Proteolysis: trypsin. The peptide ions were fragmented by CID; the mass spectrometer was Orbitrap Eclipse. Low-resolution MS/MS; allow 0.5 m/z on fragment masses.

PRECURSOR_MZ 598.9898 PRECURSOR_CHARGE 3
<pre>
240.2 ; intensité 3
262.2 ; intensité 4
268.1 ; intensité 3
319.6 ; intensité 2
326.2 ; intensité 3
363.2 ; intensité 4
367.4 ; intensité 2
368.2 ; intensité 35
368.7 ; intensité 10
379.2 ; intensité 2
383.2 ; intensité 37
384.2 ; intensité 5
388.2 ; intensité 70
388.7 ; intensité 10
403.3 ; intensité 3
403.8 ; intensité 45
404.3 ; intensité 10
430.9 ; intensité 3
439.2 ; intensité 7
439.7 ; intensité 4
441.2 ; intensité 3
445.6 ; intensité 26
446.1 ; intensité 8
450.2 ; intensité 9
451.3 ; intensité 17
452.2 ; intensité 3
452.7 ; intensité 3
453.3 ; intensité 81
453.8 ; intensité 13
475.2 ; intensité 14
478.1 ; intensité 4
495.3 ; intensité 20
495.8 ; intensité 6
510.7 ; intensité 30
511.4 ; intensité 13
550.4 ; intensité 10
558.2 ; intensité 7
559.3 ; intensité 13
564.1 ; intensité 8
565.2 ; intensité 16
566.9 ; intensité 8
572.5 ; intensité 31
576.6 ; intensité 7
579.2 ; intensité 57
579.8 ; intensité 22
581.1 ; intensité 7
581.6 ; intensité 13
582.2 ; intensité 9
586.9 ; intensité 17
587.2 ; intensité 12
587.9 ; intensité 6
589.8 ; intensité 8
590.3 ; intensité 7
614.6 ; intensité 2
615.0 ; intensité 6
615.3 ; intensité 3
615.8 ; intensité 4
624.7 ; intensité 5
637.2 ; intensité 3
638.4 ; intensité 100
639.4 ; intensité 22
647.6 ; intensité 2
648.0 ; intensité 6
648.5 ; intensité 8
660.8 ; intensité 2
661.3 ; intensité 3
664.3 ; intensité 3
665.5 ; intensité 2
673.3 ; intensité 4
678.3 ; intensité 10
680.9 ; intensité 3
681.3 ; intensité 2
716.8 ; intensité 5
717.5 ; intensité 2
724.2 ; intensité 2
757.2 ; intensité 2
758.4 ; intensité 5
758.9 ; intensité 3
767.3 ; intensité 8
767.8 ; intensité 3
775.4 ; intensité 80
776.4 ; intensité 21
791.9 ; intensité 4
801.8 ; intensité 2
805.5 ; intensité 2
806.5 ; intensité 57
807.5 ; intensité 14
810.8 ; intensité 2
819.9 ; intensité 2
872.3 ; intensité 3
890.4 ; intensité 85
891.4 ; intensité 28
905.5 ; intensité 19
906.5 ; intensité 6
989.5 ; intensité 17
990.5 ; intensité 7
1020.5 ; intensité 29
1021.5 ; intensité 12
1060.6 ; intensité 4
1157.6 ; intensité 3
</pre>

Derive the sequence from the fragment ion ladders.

The precursor has m/z 598.9898 and charge 3+, which gives a neutral mass of 1793.948 Da.

The y series goes from the C-terminus, and its starting value is water plus a proton (19.018):
y2 262.2: +243.2 = maybe D + Q, or E + N, or G + W, or R + S; order not shown
y3 363.2: +101.0 = T
y4 450.2: +87.0 = S
y5 565.2: +115.0 = D
y6 678.3: +113.1 = L/I
y7 775.4: +97.1 = P
y8 890.4: +115.0 = D
y9 989.5: +99.1 = V
y10 1060.6: +71.1 = A
y11 1157.6: +97.0 = P
Going from the last y ion to the whole peptide (MH+): 637.4 = maybe F + W, or M(+15.99) + W, after taking off the terminal +304.21; order not shown

Starting from a proton (1.007), the b series reads from the N-terminus:
b2 475.2: +474.2 = maybe A + V, or G + L/I, after taking off the terminal +304.21; order not shown
b3 638.4: +163.2 = Y
b5 806.5: +168.1 = maybe A + P; order not shown
b6 905.5: +99.0 = V
b7 1020.5: +115.0 = D

What the steps support is [474.2]YPAVDPLDST[243.2]; they leave the rest open. Any L could be I.

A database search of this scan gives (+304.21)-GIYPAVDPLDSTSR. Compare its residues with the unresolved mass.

The gap of 474.2 is (+304.21)-GI, calculated 474.313.
The gap of 243.2 is SR, calculated 243.133.
The peptide's calculated mass is 1793.948 Da.

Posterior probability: 0.99
Peak assignments:
262.2  y2
363.2  y3
450.2  y4
565.2  y5
678.3  y6
775.4  y7
388.2  y7++
890.4  y8
445.6  y8++
989.5  y9
495.3  y9++
1060.6  y10
1157.6  y11
579.2  y11++
475.2  b2
638.4  b3
368.2  b4++
806.5  b5
403.8  b5++
905.5  b6
453.3  b6++
1020.5  b7
510.7  b7++
559.3  b8++
550.4  b8-H2O++
639.4  b3 iso1
776.4  y7 iso1
807.5  b5 iso1
891.4  y8 iso1
906.5  b6 iso1
990.5  y9 iso1
1021.5  b7 iso1